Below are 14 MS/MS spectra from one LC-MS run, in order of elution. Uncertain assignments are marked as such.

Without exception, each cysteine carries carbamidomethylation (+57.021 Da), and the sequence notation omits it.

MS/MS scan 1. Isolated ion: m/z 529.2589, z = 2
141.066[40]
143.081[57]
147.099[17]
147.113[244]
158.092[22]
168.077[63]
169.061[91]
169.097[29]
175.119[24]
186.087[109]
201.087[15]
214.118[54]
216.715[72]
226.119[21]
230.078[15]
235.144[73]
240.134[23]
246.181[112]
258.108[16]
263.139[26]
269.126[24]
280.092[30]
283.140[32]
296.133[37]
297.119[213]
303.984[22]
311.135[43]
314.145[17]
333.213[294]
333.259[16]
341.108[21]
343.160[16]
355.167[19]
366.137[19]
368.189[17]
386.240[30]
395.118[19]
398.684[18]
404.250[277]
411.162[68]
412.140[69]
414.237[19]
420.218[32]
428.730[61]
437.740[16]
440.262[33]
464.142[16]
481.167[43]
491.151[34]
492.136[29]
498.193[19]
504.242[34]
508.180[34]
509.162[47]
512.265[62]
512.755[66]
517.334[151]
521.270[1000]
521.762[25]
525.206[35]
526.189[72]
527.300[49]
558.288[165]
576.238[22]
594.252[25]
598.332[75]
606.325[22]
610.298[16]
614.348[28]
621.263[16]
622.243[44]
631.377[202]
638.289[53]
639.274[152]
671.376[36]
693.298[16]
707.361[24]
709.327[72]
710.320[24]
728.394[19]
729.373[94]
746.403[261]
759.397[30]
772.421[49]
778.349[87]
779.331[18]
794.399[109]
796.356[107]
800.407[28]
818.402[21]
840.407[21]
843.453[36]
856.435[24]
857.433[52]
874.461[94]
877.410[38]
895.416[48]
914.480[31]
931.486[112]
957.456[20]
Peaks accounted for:
175.12 → y1
440.26 → y4
527.30 → y5
598.33 → y6
729.37 → y7
800.41 → y8
258.11 → b3
158.09 → y1-NH3
169.06 → b2-H2O
311.14 → b4-H2O
Candidate: EGAAMASPAPR [90%]
Chemical formula: C43H72N14O15S
Mass error: +1.0 ppm
Intensity explained: 7%
Cleavages seen: 6 of 10
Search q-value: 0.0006
Species: Bos taurus
Neutral mass: 1056.503 Da

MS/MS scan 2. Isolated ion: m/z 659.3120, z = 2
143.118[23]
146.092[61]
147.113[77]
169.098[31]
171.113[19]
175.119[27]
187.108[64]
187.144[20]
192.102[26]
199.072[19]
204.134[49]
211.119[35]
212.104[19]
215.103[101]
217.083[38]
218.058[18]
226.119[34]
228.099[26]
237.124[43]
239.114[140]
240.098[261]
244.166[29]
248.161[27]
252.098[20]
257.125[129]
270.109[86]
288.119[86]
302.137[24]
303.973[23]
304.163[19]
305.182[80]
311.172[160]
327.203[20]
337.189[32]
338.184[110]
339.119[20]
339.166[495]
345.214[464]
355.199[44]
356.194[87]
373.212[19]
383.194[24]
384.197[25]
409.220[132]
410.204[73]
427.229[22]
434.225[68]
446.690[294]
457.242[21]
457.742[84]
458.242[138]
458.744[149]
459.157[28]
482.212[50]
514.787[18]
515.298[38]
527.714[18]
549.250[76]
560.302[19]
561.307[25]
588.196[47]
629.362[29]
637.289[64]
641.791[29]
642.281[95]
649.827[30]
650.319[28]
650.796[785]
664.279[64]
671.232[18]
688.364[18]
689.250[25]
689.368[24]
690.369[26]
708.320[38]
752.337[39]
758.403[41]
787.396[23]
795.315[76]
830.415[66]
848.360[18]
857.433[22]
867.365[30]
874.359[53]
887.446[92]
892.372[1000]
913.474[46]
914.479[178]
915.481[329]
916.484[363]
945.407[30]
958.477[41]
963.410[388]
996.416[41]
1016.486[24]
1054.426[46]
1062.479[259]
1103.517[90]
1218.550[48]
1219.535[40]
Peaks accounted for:
147.11 → y1
248.16 → y2
345.21 → y3
629.36 → y6
758.40 → y7
887.45 → y8
1016.49 → y9
1103.52 → y10
1218.55 → y11
215.10 → b2
302.14 → b3
327.20 → y3-H2O
187.11 → a2
650.80 → parent-NH3^2
Candidate: VDSEEENGIPTK [99%]
Chemical formula: C54H88N14O24
Mass error: -0.1 ppm
Intensity explained: 21%
Cleavages seen: 9 of 11
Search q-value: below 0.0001
Species: Bos taurus
Neutral mass: 1316.609 Da
Likely interfering peptide: QQVAPMDDETGK (2+), giving y2 204.13, b2 257.13, y3 305.18, b3 356.19, b4 427.23, y4 434.23, y5 549.25, y6 664.28, y7 795.32, y8 892.37, y9 963.41, y10 1062.48

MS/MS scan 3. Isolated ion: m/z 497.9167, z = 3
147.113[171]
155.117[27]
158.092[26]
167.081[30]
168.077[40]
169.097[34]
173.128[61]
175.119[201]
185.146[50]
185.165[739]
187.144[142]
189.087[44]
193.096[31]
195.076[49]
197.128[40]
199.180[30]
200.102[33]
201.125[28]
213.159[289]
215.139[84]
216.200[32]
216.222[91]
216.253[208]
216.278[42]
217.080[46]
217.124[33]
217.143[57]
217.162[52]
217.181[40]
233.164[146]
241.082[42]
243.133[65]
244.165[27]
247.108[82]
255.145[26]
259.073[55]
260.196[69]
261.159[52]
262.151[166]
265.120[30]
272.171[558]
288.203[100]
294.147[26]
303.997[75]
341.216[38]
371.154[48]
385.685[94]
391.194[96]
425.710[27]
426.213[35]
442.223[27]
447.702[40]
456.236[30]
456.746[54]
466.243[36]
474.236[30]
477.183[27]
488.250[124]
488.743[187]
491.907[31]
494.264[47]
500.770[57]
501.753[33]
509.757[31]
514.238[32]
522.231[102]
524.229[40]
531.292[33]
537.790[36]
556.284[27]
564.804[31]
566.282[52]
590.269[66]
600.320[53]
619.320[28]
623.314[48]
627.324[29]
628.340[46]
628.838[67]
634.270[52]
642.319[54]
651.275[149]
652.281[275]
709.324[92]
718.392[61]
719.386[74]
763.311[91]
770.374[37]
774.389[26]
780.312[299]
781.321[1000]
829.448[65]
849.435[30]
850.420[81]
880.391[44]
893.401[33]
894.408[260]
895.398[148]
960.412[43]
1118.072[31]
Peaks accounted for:
175.12 → y1
272.17 → y2
642.32 → y6
261.16 → b2
850.42 → b7
425.71 → b7^2
509.76 → b9^2
158.09 → y1-NH3
255.15 → y2-NH3
233.16 → a2
491.91 → parent-H2O^3
Candidate: FILHHSDPASDPR [90%]
Chemical formula: C66H98N20O20
Mass error: +1.1 ppm
Intensity explained: 14%
Cleavages seen: 5 of 12
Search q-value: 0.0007
Species: Bos taurus
Neutral mass: 1490.728 Da

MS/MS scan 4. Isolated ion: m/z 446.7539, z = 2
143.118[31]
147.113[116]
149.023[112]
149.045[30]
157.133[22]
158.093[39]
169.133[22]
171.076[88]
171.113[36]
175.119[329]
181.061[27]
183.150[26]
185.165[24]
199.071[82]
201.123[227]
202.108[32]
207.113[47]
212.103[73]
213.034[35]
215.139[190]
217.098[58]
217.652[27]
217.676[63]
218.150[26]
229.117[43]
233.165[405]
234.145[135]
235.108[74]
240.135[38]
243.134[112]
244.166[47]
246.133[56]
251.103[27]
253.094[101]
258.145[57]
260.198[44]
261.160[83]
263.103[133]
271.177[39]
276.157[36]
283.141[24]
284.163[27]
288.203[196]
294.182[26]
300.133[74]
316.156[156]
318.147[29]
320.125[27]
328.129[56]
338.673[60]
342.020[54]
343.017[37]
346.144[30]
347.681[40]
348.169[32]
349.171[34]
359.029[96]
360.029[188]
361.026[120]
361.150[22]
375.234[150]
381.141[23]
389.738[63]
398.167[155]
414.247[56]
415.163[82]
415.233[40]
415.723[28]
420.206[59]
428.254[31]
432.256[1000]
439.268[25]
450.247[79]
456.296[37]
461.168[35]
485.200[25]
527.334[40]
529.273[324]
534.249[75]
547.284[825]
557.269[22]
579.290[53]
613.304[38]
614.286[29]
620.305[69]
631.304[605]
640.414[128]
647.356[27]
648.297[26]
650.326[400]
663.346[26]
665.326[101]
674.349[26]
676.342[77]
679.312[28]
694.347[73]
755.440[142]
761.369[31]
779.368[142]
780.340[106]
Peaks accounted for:
175.12 → y1
288.20 → y2
456.30 → y4
527.33 → y5
640.41 → y6
755.44 → y7
253.09 → b2
158.09 → y1-NH3
271.18 → y2-NH3
439.27 → y4-NH3
348.17 → b3-H2O
Candidate: HDLAPALR [90%]
Chemical formula: C39H65N13O11
Mass error: +0.7 ppm
Intensity explained: 11%
Cleavages seen: 6 of 7
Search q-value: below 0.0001
Species: Bos taurus
Neutral mass: 891.493 Da

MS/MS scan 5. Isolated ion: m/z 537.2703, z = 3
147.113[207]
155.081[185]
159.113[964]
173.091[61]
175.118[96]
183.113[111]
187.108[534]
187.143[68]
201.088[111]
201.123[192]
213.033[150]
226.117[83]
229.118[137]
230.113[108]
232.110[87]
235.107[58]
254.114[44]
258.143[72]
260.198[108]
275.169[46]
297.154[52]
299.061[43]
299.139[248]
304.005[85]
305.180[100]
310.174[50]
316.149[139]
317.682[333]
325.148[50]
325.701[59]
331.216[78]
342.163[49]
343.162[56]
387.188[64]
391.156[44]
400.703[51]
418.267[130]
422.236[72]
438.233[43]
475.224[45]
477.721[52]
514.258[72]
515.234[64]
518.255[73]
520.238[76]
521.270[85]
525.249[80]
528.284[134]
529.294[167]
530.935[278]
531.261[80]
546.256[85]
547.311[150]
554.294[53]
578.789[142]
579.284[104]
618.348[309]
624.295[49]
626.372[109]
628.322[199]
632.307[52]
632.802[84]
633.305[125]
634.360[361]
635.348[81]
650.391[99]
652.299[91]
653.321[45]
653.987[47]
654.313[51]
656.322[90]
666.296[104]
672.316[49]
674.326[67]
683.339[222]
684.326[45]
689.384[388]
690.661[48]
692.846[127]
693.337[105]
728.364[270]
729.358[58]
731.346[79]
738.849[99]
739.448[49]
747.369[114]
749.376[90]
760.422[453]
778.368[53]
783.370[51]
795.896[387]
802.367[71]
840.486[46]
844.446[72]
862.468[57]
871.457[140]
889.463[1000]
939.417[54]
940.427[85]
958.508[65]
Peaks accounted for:
175.12 → y1
331.22 → y2
632.31 → y5
400.70 → y7^2
514.26 → y9^2
578.79 → y10^2
628.32 → y11^2
692.85 → y12^2
728.36 → y13^2
155.08 → b2
226.12 → b3
783.37 → y7-NH3
684.33 → y12-NH3^2
531.26 → parent-H2O^3
Candidate: GPAEVENIPADADRR [90%]
Chemical formula: C66H108N22O25
Mass error: +2.2 ppm
Intensity explained: 12%
Cleavages seen: 9 of 14
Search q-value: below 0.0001
Species: Bos taurus
Neutral mass: 1608.789 Da

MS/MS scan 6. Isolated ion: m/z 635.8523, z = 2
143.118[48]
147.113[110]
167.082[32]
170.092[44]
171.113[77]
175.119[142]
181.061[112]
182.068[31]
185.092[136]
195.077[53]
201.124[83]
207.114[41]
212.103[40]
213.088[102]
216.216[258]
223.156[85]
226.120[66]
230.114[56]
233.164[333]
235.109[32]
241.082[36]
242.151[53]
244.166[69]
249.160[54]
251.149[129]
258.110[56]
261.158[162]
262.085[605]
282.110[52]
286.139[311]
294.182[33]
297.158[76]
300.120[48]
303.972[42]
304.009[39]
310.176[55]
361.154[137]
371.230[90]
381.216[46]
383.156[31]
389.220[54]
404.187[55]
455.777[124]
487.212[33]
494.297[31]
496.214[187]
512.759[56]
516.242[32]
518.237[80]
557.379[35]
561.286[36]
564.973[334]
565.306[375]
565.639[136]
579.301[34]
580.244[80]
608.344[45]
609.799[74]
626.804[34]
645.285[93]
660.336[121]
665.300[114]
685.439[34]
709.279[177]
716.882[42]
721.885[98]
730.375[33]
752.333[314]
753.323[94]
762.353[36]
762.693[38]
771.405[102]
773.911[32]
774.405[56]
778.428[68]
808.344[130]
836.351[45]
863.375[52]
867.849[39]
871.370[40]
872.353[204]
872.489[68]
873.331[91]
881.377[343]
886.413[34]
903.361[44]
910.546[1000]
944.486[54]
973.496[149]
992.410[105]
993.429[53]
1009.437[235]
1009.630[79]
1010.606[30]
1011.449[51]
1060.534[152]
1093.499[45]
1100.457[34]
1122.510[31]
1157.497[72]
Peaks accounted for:
175.12 → y1
557.38 → y5
685.44 → y6
910.55 → y8
455.78 → y8^2
262.09 → b2
361.15 → b3
Candidate: NM[Oxidation]VPQQALVVR [99%]
Chemical formula: C54H95N17O16S
Mass error: +2.9 ppm
Intensity explained: 20%
Cleavages seen: 5 of 10
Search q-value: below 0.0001
Species: Bos taurus
Neutral mass: 1269.690 Da
Likely interfering peptide: DPSTTYNLAYK (2+), giving y1 147.11, b2 213.09, b3 300.12, y2 310.18, y3 381.22, y4 494.30, y5 608.34, y6 771.41, y8 973.50, y9 1060.53

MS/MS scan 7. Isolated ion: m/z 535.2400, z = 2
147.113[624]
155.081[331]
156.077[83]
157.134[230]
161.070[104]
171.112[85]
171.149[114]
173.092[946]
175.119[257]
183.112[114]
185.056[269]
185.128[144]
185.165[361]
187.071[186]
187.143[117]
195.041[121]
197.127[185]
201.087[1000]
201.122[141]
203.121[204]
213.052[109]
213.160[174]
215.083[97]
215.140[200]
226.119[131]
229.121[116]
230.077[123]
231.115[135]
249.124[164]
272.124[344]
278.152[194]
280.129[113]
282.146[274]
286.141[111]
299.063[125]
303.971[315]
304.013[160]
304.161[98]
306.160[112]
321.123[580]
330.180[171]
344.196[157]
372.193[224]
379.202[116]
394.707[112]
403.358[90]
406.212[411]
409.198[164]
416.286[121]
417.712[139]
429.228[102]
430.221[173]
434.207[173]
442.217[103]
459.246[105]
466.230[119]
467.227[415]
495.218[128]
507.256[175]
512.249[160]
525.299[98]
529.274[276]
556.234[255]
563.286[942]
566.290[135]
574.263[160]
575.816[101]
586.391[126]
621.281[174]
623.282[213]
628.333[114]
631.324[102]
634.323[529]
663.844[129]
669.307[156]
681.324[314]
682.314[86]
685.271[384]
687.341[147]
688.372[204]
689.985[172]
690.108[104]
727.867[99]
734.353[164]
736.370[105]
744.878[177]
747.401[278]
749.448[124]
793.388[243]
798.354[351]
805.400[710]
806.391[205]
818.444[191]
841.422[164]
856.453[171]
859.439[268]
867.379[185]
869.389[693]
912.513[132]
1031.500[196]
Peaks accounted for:
147.11 → y1
278.15 → y2
409.20 → y3
556.23 → y4
685.27 → y5
798.35 → y6
869.39 → y7
201.09 → b2
272.12 → b3
734.35 → y6-CH4SO
173.09 → a2
Candidate: AEALEM[Oxidation]MMK [80%]; else AEALEMM[Oxidation]MK [15%]
Species: Bos taurus
Neutral mass: 1068.465 Da

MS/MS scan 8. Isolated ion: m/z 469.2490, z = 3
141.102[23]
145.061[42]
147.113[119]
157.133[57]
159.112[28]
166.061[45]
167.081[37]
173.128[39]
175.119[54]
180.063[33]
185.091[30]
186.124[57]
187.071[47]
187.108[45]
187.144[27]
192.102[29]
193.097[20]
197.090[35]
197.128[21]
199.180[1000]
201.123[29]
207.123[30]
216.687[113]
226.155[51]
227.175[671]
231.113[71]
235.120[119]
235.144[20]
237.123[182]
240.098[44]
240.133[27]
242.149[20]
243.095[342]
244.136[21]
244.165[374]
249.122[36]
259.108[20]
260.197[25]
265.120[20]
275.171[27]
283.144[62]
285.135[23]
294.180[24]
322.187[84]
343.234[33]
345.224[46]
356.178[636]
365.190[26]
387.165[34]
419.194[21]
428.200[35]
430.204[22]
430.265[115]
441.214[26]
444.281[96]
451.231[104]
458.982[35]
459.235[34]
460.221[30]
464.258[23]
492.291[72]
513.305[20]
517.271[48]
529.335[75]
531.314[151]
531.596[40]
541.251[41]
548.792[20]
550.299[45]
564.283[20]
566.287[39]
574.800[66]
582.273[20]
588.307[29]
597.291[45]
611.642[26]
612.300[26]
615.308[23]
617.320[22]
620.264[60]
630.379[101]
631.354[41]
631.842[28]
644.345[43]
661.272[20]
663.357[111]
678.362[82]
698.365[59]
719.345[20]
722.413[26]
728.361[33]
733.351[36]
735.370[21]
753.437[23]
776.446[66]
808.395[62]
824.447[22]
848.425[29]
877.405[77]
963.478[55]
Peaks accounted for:
147.11 → y1
244.17 → y2
343.23 → y3
430.27 → y4
529.34 → y5
963.48 → y9
574.80 → y11^2
145.06 → b2
615.31 → b7
877.41 → b9
226.16 → y2-H2O
207.12 → y4-NH3^2
566.29 → y11-NH3^2
240.13 → b3-H2O
430.20 → b9-H2O^2
Candidate: GSLGKGDFDVSVPK [99%]
Chemical formula: C62H100N16O21
Mass error: +0.2 ppm
Intensity explained: 16%
Cleavages seen: 9 of 13
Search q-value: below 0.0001
Species: Bos taurus
Neutral mass: 1404.725 Da

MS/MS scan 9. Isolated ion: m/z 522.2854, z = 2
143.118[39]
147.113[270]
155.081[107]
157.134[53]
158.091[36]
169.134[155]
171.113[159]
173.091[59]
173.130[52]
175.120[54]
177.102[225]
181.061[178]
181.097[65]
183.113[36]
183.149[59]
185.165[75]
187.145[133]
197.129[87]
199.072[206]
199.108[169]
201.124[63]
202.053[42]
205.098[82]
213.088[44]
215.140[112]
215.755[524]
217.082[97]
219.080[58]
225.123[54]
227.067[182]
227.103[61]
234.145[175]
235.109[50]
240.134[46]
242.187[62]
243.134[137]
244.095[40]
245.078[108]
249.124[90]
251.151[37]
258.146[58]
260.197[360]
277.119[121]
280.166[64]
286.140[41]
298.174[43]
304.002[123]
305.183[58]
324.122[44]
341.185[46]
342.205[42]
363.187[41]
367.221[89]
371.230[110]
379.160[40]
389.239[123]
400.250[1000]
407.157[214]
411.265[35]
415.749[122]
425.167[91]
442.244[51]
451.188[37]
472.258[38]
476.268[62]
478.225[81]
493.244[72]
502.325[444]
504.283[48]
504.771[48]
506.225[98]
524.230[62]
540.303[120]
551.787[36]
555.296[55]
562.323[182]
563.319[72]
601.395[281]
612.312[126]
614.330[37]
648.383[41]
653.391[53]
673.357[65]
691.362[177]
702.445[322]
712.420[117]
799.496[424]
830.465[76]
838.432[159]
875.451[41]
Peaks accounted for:
147.11 → y1
260.20 → y2
389.24 → y3
502.33 → y4
601.40 → y5
702.45 → y6
799.50 → y7
400.25 → y7^2
245.08 → b2
242.19 → y2-H2O
371.23 → y3-H2O
227.07 → b2-H2O
324.12 → b3-H2O
425.17 → b4-H2O
524.23 → b5-H2O
217.08 → a2
342.21 → int VLE
540.30 → int PTVLE
653.39 → int PTVLEL
Candidate: EDPTVLELK [99%]
Chemical formula: C46H78N10O17
Mass error: +1.5 ppm
Intensity explained: 40%
Cleavages seen: 7 of 8
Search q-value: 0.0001
Species: Bos taurus
Neutral mass: 1042.556 Da
Likely interfering peptide: GFFEGSIASK (2+), giving b2 205.10, y2 234.15, y3 305.18, y6 562.32, y7 691.36, y8 838.43

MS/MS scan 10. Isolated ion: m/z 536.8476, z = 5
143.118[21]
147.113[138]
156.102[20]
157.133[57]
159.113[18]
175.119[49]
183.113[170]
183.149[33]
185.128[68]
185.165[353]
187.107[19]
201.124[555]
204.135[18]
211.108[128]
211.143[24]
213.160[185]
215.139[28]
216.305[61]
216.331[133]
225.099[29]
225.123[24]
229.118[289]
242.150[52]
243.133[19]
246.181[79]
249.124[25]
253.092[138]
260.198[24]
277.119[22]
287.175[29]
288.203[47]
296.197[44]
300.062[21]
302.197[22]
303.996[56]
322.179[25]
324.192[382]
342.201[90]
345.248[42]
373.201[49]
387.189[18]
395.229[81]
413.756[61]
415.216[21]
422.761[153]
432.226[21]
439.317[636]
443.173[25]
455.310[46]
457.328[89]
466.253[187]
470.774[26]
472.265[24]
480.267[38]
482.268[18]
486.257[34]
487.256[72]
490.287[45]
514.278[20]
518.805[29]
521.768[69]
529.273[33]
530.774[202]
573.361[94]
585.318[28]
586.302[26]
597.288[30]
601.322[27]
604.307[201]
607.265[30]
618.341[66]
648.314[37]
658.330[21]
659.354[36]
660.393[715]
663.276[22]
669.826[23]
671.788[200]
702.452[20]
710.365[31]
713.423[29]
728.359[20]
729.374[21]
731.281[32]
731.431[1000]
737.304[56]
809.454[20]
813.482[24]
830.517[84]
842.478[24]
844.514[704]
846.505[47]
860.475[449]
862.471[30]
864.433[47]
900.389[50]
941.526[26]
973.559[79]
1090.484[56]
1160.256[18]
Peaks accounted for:
175.12 → y1
288.20 → y2
287.18 → y4^2
373.20 → y6^2
466.25 → y8^2
530.77 → y9^2
604.31 → y10^2
669.83 → y11^2
253.09 → b2
900.39 → b8
607.27 → b11^2
671.79 → b12^2
737.30 → b13^2
728.36 → y6-NH3
521.77 → y9-H2O^2
663.28 → b12-NH3^2
225.10 → a2
Candidate: DHPDLQGHPTDEMFESVGDRELR [90%]
Chemical formula: C112H170N34O41S
Mass error: +1.2 ppm
Intensity explained: 14%
Cleavages seen: 11 of 22
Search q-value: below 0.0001
Species: Bos taurus
Neutral mass: 2679.202 Da

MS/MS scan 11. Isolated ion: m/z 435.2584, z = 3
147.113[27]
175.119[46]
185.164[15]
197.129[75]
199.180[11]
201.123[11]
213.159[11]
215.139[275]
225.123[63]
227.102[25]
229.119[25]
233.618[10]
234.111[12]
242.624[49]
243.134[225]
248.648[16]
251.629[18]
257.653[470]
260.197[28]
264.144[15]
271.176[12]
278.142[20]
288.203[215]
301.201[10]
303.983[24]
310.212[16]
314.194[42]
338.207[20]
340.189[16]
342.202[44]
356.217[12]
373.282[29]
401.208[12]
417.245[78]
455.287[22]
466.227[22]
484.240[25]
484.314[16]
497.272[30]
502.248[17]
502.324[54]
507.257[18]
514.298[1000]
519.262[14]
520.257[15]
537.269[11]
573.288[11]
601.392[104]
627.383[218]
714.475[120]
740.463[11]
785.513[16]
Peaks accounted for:
147.11 → y1
260.20 → y2
373.28 → y3
502.32 → y4
601.39 → y5
301.20 → y5^2
714.48 → y6
484.31 → y4-H2O
Candidate: M[Oxidation]SLLELVEILK [90%]
Chemical formula: C59H106N12O18S
Mass error: +5.0 ppm
Intensity explained: 10%
Cleavages seen: 6 of 10
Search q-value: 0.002
Species: Bos taurus
Neutral mass: 1302.753 Da

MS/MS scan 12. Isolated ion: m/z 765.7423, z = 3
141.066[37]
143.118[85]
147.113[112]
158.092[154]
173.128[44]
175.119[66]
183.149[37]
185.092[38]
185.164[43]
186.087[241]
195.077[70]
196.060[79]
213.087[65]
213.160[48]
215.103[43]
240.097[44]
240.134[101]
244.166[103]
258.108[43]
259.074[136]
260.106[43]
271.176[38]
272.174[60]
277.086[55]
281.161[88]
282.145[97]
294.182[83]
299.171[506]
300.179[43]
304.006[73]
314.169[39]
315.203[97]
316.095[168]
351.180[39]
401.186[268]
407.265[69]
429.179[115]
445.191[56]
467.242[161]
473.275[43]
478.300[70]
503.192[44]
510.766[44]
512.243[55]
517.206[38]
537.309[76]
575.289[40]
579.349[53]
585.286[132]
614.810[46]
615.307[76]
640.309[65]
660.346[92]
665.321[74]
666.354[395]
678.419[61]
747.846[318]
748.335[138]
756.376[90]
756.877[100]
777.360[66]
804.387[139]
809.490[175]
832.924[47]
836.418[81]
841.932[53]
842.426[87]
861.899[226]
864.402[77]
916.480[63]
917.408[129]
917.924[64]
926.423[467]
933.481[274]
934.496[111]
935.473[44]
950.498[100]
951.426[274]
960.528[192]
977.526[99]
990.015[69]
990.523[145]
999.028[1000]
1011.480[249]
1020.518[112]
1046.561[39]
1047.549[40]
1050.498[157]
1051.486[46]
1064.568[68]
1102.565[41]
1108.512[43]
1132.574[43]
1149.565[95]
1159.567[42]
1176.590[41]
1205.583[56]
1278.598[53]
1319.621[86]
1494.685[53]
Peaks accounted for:
147.11 → y1
315.20 → y3
473.28 → y5
836.42 → y8
933.48 → y9
467.24 → y9^2
1020.52 → y10
510.77 → y10^2
1205.58 → y12
1319.62 → y13
950.50 → y19^2
999.03 → y20^2
666.35 → y20^3
186.09 → b2
299.17 → b3
990.02 → y20-H2O^2
990.52 → y20-NH3^2
1046.56 → y21-H2O^2
281.16 → b3-H2O
282.15 → b3-NH3
158.09 → a2
271.18 → a3
240.13 → int APA
294.18 → int PPV
407.27 → int LPPV
478.30 → int PPVLA
579.35 → int PPVLAT
Candidate: NALPPVLATVNGQSPPEHSAPAK [99%]
Chemical formula: C101H163N29O32
Mass error: +1.4 ppm
Intensity explained: 39%
Cleavages seen: 11 of 22
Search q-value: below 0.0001
Species: Bos taurus
Neutral mass: 2294.205 Da
Likely interfering peptide: EM[Oxidation]GIEDISEEVVSSHQSYSR (3+), giving y1 175.12, b2 277.09, y4 512.24, y5 640.31, y6 777.36, y7 864.40, y8 951.43, y9 1050.50, y10 1149.57, y13 1494.69

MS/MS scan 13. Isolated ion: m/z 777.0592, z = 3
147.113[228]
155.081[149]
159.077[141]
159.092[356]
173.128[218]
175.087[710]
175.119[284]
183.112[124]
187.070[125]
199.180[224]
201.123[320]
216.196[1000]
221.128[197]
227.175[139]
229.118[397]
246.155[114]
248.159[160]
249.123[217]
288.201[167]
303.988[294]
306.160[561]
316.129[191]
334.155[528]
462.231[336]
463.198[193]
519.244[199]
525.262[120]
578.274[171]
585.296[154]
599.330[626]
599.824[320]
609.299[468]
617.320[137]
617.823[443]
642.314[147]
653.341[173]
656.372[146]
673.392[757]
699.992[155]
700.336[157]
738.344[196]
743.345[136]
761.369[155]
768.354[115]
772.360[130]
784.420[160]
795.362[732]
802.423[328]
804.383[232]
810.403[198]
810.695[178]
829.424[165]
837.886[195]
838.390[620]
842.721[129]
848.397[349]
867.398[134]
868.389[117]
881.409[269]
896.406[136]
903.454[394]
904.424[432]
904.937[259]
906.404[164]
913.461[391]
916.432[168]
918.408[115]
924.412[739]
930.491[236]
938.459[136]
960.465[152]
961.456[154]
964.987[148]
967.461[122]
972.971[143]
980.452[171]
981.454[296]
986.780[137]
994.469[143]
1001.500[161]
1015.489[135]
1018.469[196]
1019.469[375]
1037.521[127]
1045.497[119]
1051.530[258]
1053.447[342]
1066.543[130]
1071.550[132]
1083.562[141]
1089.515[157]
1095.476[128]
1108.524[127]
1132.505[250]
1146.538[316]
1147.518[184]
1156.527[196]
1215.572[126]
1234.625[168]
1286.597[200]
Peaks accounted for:
147.11 → y1
248.16 → y2
673.39 → y6
802.42 → y7
930.49 → y8
599.33 → y11^2
994.47 → y18^2
1108.52 → y20^2
227.18 → b2
585.30 → b5
642.31 → b6
1132.51 → b10
1286.60 → b12
656.37 → y6-NH3
784.42 → y7-H2O
913.46 → y8-NH3
1083.56 → y10-NH3
772.36 → b7-NH3
199.18 → a2
Candidate: LLDNEGFDLDPGLQEPSQITK [99%]
Chemical formula: C102H161N25O37
Mass error: +3.1 ppm
Intensity explained: 19%
Cleavages seen: 12 of 20
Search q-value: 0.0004
Species: Bos taurus
Neutral mass: 2328.156 Da
Likely interfering peptide: AFVHWYVGEGMEEGEFSEAR (3+), giving y1 175.12, y2 246.16, y4 462.23, y5 609.30, y6 738.34, y7 795.36, b6 804.38, b7 903.45, y8 924.41, y9 1053.45, b9 1089.52, b10 1146.54

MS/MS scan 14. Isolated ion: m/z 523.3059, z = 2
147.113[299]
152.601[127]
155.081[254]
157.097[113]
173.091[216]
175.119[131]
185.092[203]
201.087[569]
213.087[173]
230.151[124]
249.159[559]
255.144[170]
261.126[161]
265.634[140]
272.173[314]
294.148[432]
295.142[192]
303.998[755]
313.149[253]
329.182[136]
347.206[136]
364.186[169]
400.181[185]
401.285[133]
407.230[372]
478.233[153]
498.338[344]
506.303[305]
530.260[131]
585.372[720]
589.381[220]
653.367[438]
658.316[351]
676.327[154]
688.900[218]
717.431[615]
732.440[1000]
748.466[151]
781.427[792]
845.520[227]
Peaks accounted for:
175.12 → y1
272.17 → y2
498.34 → y4
585.37 → y5
732.44 → y6
845.52 → y7
201.09 → b2
255.14 → y2-NH3
530.26 → b5-H2O
173.09 → a2
Candidate: EAIFSLLPR [99%]
Chemical formula: C49H80N12O13
Mass error: +0.4 ppm
Intensity explained: 31%
Cleavages seen: 6 of 8
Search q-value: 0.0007
Species: Bos taurus
Neutral mass: 1044.597 Da
Likely interfering peptide: LYSPSQIGAFVLM[Oxidation]K (3+), giving y1 147.11, y2 294.15, b3 364.19, y3 407.23, y4 506.30, y5 653.37, b6 676.33, y7 781.43

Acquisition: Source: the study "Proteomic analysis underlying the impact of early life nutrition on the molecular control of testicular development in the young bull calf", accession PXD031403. The sample comes from Bos taurus. Conditions of this sample: material: testes parenchyma. enzyme=trypsin. Data were collected with HCD fragmentation on Q Exactive.